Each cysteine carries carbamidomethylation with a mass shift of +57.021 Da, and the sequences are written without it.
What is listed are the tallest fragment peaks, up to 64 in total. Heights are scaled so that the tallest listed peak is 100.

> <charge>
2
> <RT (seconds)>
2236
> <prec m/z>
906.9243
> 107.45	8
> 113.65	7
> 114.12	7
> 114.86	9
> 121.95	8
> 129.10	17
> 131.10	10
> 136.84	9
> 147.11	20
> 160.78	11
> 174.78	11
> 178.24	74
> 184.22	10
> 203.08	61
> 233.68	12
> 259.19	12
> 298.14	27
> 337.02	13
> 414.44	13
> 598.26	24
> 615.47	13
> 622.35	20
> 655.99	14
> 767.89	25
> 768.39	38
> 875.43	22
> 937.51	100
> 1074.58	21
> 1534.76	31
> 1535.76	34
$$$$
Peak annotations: {"y1+ +K": 147.11, "y5+": 622.35, "y8+ +PAF": 937.51, "y9+ +H": 1074.58, "y13+": 1534.76, "y13++": 767.89, "y1-H2O+": 129.10, "int PAE": 298.14, "int PAEYH": 598.26, "y13++ 13C": 768.39, "y13+ 13C": 1535.76}
Best match: M[Oxidation]MPAEYHPAFFQTVK [45%]; alternatively MM[Oxidation]PAEYHPAFFQTVK [40%]
The doubt is over which residue is modified.
Measured neutral mass: 1811.834 Da

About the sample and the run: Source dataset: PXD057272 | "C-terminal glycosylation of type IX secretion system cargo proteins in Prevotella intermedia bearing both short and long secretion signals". Derived from Prevotella intermedia ATCC 25611 = DSM 20706. Sample details: strain: ATCC 25611; medium: brain-heart infusion and tryptic soy broth with hemin, vitamin K and cysteine; time: 24 h growth. The proteins had been digested by trypsin. The peptide ions were fragmented by HCD; the mass spectrometer was Orbitrap Fusion Lumos.